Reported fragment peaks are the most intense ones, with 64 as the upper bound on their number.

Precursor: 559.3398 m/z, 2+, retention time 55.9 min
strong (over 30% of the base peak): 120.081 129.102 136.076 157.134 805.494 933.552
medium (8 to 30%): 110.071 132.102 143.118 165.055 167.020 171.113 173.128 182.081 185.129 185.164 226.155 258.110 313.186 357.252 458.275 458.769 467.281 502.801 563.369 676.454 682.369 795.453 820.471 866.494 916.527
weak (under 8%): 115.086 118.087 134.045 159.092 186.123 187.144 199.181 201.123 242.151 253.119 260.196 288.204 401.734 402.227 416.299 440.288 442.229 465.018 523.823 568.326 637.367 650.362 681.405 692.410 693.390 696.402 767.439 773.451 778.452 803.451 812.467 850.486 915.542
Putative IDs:
1) AIQELFKRI (confident)
Modifications: none
Calculated mass: 1116.6655 Da
Precursor error: -0.4 ppm
Share of listed intensity explained: 48%
Bond coverage: 8 of 8
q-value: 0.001
Residues the ladder does not order: none
Ion assignments: y(1) at 132.102 | y(2) at 288.204 | y(3) at 416.299 | y(4) at 563.369 | y(5) at 676.454 | y(6) at 805.494 | y(7) at 933.552 | y(7) 2+ at 467.281 | y(8) 2+ at 523.823 | b(2) at 185.129 | b(3) at 313.186 | b(4) at 442.229 | y(7)-H2O at 915.542 | y(7)-NH3 at 916.527 | y(7)-H2O 2+ at 458.275 | y(7)-NH3 2+ at 458.769 | b(7)-H2O at 812.467 | a(2) at 157.134 | int. IQ at 242.151 | int. QE at 258.110 | Imm-F at 120.081

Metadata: The study covers Escherichia coli and Homo sapiens. Sample details: strain: A549; material: cells. No protease step here; the peptides were measured undigested. For these measurements the instrument was Orbitrap Exploris 480 and fragmentation was done by HCD.